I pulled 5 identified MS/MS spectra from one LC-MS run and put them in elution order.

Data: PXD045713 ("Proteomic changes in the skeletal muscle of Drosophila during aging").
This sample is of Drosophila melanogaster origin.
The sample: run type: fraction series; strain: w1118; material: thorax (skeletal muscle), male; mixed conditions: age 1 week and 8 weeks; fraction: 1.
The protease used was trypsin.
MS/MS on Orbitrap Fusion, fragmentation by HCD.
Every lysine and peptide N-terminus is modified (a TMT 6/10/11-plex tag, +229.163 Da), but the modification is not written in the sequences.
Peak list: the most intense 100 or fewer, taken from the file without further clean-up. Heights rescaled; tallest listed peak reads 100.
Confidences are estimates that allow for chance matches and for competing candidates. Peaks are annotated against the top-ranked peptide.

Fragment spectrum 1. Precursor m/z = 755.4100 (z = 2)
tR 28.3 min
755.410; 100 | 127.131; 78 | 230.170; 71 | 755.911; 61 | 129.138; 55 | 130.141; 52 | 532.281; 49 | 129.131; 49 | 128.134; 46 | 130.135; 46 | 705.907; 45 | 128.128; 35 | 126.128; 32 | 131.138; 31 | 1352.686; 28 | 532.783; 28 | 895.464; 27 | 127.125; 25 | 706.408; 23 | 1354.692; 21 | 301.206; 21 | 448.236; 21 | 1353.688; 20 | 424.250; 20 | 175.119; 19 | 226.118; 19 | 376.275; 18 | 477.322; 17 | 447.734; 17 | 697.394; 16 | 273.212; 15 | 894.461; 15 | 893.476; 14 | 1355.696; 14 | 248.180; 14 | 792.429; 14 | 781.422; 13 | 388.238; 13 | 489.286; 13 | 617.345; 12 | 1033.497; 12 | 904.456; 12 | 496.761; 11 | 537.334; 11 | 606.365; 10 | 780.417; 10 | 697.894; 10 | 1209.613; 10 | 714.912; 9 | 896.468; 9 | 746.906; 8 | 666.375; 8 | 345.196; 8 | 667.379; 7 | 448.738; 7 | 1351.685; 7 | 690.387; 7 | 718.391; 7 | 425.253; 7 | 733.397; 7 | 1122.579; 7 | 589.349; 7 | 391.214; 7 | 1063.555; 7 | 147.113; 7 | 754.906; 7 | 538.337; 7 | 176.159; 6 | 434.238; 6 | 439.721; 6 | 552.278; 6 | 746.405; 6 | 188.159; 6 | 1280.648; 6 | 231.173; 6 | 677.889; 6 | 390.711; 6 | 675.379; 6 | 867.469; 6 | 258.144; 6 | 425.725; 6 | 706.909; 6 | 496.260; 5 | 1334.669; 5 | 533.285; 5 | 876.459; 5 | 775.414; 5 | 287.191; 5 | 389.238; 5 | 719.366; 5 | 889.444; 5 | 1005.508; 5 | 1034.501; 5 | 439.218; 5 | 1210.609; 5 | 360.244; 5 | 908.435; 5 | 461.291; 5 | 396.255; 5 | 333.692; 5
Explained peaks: 376.275 [y1], 477.322 [y2], 606.365 [y3], 792.429 [y5], 893.476 [y6], 1122.579 [y8], 1209.613 [y9], 301.206 [b1], 388.238 [b2], 489.286 [b3], 617.345 [b4], 718.391 [b5], 775.414 [b6], 904.456 [b7], 1033.497 [b8], 273.212 [a1], 360.244 [a2], 461.291 [a3], 589.349 [a4], 876.459 [a7], 1005.508 [a8], 746.405 [parent-H2O 2+], 755.410 [parent 2+], 230.170 [whole tag], 126.128 [tag reporter], 127.125 [tag reporter], 127.131 [tag reporter], 128.128 [tag reporter], 128.134 [tag reporter], 129.131 [tag reporter], 129.138 [tag reporter], 130.135 [tag reporter], 130.141 [tag reporter], 131.138 [tag reporter], 231.173 [whole tag M+1], 389.238 [b2 M+1], 746.906 [parent-H2O 2+ M+1], 755.911 [parent 2+ M+1], 1034.501 [b8 M+1], 1210.609 [y9 M+1]
Proposed sequence: ASTQTGEETK
Probability correct: 99%
Chemical formula: C57[13C]8H110N14[15N]2O24; Measured neutral mass: 1508.805 Da

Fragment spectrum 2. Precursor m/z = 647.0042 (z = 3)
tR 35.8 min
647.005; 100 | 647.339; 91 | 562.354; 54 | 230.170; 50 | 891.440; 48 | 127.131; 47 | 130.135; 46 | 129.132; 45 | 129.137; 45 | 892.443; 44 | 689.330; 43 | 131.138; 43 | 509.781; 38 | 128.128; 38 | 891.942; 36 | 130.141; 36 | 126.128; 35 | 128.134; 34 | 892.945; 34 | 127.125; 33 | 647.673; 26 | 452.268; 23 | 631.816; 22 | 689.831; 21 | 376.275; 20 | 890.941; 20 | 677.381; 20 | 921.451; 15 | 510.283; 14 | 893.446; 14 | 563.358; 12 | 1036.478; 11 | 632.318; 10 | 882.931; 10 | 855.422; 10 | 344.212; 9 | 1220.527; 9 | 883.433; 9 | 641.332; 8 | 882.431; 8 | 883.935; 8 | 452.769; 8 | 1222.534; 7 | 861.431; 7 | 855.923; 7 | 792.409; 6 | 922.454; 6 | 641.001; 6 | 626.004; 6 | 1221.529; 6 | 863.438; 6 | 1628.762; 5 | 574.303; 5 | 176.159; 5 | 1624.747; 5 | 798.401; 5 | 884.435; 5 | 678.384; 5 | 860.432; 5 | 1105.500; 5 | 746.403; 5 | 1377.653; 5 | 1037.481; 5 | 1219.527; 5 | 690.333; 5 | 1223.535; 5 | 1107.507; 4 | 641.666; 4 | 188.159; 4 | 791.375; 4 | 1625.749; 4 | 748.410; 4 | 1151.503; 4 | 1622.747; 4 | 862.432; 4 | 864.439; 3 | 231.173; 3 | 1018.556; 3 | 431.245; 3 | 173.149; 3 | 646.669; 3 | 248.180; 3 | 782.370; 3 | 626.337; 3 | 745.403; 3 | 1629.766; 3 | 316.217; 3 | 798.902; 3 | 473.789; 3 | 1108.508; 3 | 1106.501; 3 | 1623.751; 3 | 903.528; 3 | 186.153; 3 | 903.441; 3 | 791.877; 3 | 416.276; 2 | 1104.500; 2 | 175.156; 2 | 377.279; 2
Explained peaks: 376.275 [y1], 562.354 [y2], 677.381 [y3], 792.409 [y4], 921.451 [y5], 1036.478 [y6], 1151.503 [y7], 798.401 [y9 2+], 344.212 [b1], 431.245 [b2], 903.528 [b4], 452.268 [b4 2+], 1018.556 [b5], 509.781 [b5 2+], 574.303 [b6 2+], 631.816 [b7 2+], 1377.653 [b8], 689.330 [b8 2+], 782.370 [b9 2+], 903.441 [y5-H2O], 316.217 [a1], 641.001 [parent-H2O 3+], 641.332 [parent-NH3 3+], 647.005 [parent 3+], 230.170 [whole tag], 126.128 [tag reporter], 127.125 [tag reporter], 127.131 [tag reporter], 128.128 [tag reporter], 128.134 [tag reporter], 129.132 [tag reporter], 129.137 [tag reporter], 130.135 [tag reporter], 130.141 [tag reporter], 131.138 [tag reporter], 231.173 [whole tag M+1], 377.279 [y1 M+1], 452.769 [b4 2+ M+1], 510.283 [b5 2+ M+1], 563.358 [y2 M+1], 632.318 [b7 2+ M+1], 641.666 [parent-NH3 3+ M+1], 647.339 [parent 3+ M+1], 647.673 [parent 3+ M+2], 678.384 [y3 M+1], 689.831 [b8 2+ M+1], 690.333 [b8 2+ M+2], 798.902 [y9 2+ M+1], 922.454 [y5 M+1], 1037.481 [y6 M+1]
Proposed sequence: NSKDDEDDWK
Probability correct: 99%
Chemical formula: C75[13C]12H134N17[15N]3O29; Organism: Drosophila melanogaster; Measured neutral mass: 1937.991 Da

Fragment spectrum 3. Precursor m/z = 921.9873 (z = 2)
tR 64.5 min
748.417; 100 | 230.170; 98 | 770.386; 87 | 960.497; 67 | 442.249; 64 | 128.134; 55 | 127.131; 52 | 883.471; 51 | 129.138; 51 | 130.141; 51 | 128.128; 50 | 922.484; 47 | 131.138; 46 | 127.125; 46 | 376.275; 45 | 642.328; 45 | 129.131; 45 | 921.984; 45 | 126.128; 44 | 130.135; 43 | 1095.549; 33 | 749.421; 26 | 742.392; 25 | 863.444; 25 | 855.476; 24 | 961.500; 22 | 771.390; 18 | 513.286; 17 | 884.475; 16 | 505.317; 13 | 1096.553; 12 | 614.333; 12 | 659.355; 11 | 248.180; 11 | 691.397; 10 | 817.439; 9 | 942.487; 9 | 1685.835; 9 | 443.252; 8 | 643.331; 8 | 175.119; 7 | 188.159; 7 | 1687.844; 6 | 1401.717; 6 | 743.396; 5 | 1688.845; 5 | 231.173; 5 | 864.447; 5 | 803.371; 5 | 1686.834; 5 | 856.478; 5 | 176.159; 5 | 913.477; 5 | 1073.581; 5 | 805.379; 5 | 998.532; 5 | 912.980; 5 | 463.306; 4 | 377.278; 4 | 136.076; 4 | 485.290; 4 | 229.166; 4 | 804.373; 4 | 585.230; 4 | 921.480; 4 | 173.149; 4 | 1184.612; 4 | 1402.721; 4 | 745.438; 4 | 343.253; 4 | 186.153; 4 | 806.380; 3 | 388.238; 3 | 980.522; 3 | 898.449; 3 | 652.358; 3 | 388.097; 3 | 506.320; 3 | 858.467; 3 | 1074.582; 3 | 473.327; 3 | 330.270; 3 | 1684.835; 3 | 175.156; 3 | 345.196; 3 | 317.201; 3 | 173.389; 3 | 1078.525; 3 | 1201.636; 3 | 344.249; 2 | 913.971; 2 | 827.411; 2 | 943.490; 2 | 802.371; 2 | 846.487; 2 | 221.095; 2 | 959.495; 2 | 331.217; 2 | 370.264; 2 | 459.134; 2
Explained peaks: 376.275 [y1], 505.317 [y2], 691.397 [y3], 748.417 [y4], 863.444 [y5], 960.497 [y6], 1073.581 [y7], 1201.636 [y8], 1401.717 [y10], 442.249 [b2], 513.286 [b3], 642.328 [b4], 770.386 [b5], 883.471 [b6], 980.522 [b7], 1095.549 [b8], 942.487 [y6-H2O], 1184.612 [y8-NH3], 1078.525 [b8-NH3], 485.290 [a3], 614.333 [a4], 742.392 [a5], 855.476 [a6], 912.980 [parent-H2O 2+], 921.984 [parent 2+], 585.230 [int. PDGWE], 230.170 [whole tag], 126.128 [tag reporter], 127.125 [tag reporter], 127.131 [tag reporter], 128.128 [tag reporter], 128.134 [tag reporter], 129.131 [tag reporter], 129.138 [tag reporter], 130.135 [tag reporter], 130.141 [tag reporter], 131.138 [tag reporter], 231.173 [whole tag M+1], 377.278 [y1 M+1], 443.252 [b2 M+1], 506.320 [y2 M+1], 643.331 [b4 M+1], 743.396 [a5 M+1], 749.421 [y4 M+1], 771.390 [b5 M+1], 856.478 [a6 M+1], 864.447 [y5 M+1], 884.475 [b6 M+1], 913.477 [parent-H2O 2+ M+1], 913.971 [parent-H2O 2+ M+2], 922.484 [parent 2+ M+1], 943.490 [y6-H2O M+1], 961.500 [y6 M+1], 1074.582 [y7 M+1], 1096.553 [b8 M+1], 1402.721 [y10 M+1]
Proposed sequence: PDAEQLPDGWEK
Probability correct: 99%
Chemical formula: C77[13C]8H129N17[15N]2O26; Organism: Drosophila melanogaster; Measured neutral mass: 1841.960 Da

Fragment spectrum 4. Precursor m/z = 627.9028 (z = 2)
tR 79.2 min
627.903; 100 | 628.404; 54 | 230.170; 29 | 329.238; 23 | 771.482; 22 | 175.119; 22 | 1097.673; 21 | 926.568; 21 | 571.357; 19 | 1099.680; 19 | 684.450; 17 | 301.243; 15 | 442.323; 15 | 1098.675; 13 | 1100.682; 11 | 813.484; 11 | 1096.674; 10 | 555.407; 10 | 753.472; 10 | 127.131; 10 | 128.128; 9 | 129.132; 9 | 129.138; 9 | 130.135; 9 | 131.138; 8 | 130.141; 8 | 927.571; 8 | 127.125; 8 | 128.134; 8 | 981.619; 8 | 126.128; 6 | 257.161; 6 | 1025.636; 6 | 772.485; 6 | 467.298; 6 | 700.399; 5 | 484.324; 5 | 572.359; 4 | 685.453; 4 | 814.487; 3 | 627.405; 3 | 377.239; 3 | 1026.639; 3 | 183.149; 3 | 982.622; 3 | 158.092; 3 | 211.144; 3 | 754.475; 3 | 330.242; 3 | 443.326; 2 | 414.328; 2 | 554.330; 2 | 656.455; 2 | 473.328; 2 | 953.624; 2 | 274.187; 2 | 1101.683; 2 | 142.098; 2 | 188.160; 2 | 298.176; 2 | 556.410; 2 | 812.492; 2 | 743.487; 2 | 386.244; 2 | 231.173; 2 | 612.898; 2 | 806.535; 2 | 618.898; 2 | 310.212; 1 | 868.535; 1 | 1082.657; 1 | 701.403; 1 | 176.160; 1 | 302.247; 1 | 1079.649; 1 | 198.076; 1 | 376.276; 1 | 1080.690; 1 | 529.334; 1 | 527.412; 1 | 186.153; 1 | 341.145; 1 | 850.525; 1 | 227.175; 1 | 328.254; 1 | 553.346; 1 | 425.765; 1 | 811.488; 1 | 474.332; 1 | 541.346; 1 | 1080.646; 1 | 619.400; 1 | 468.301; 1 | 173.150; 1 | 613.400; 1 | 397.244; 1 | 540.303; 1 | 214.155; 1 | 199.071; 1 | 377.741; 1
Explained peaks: 175.119 [y1], 274.187 [y2], 484.324 [y4], 571.357 [y5], 700.399 [y6], 813.484 [y7], 926.568 [y8], 329.238 [b1], 442.323 [b2], 555.407 [b3], 684.450 [b4], 771.482 [b5], 868.535 [b6], 981.619 [b7], 1080.690 [b8], 158.092 [y1-NH3], 257.161 [y2-NH3], 467.298 [y4-NH3], 553.346 [y5-H2O], 554.330 [y5-NH3], 753.472 [b5-H2O], 850.525 [b6-H2O], 301.243 [a1], 414.328 [a2], 527.412 [a3], 656.455 [a4], 743.487 [a5], 953.624 [a7], 618.898 [parent-H2O 2+], 627.903 [parent 2+], 183.149 [int. PI-CO], 211.144 [int. PI], 227.175 [int. IL], 298.176 [int. SPI], 310.212 [int. PIV], 397.244 [int. SPIV], 230.170 [whole tag], 126.128 [tag reporter], 127.125 [tag reporter], 127.131 [tag reporter], 128.128 [tag reporter], 128.134 [tag reporter], 129.132 [tag reporter], 129.138 [tag reporter], 130.135 [tag reporter], 130.141 [tag reporter], 131.138 [tag reporter], 231.173 [whole tag M+1], 302.247 [a1 M+1], 330.242 [b1 M+1], 443.326 [b2 M+1], 468.301 [y4-NH3 M+1], 556.410 [b3 M+1], 572.359 [y5 M+1], 619.400 [parent-H2O 2+ M+1], 628.404 [parent 2+ M+1], 685.453 [b4 M+1], 701.403 [y6 M+1], 754.475 [b5-H2O M+1], 772.485 [b5 M+1], 814.487 [y7 M+1], 927.571 [y8 M+1], 982.622 [b7 M+1]
Proposed sequence: VILESPIVR
Probability correct: 99%
Chemical formula: C55[13C]4H104N13[15N]O15; Measured neutral mass: 1253.791 Da

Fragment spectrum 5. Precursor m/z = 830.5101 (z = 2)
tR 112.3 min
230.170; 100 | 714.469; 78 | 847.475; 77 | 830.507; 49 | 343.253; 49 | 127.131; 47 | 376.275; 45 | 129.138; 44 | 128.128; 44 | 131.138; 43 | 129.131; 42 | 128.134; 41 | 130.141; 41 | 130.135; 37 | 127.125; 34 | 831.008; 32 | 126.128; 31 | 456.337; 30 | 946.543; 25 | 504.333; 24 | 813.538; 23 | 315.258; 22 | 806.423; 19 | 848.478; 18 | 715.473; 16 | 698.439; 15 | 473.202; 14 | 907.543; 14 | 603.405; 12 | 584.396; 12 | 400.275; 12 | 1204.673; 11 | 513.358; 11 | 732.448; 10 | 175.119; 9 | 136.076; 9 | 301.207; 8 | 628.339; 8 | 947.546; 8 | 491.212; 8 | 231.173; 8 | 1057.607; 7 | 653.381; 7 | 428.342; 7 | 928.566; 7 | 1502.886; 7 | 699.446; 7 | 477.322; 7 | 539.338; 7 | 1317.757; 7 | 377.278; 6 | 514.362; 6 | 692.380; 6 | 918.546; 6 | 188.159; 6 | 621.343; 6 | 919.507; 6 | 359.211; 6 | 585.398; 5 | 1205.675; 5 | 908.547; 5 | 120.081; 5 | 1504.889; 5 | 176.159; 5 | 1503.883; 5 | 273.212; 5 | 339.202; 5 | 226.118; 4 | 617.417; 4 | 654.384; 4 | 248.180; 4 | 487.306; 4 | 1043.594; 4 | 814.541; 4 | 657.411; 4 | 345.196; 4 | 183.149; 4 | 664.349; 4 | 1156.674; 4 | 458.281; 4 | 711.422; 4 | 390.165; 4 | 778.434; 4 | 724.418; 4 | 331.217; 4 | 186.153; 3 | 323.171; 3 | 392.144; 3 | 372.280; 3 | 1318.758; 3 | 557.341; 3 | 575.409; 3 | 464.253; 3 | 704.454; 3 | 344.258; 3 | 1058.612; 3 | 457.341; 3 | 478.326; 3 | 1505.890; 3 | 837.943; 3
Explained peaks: 376.275 [y1], 504.333 [y2], 617.417 [y3], 714.469 [y4], 813.538 [y5], 928.566 [y6], 1057.607 [y7], 1204.673 [y8], 1317.757 [y9], 343.253 [b1], 456.337 [b2], 603.405 [b3], 732.448 [b4], 847.475 [b5], 946.543 [b6], 1043.594 [b7], 1156.674 [b8], 487.306 [y2-NH3], 315.258 [a1], 428.342 [a2], 575.409 [a3], 704.454 [a4], 918.546 [a6], 830.507 [parent 2+], 339.202 [int. PIQ], 392.144 [int. FED], 491.212 [int. FEDV], 120.081 [immonium F], 230.170 [whole tag], 126.128 [tag reporter], 127.125 [tag reporter], 127.131 [tag reporter], 128.128 [tag reporter], 128.134 [tag reporter], 129.131 [tag reporter], 129.138 [tag reporter], 130.135 [tag reporter], 130.141 [tag reporter], 131.138 [tag reporter], 231.173 [whole tag M+1], 344.258 [b1 M+1], 377.278 [y1 M+1], 457.341 [b2 M+1], 715.473 [y4 M+1], 814.541 [y5 M+1], 831.008 [parent 2+ M+1], 848.478 [b5 M+1], 947.546 [b6 M+1], 1058.612 [y7 M+1], 1205.675 [y8 M+1], 1318.758 [y9 M+1]
Proposed sequence: LIFEDVPIQK
Probability correct: 99%
Chemical formula: C73[13C]8H132N14[15N]2O20; Organism: Drosophila melanogaster; Measured neutral mass: 1659.006 Da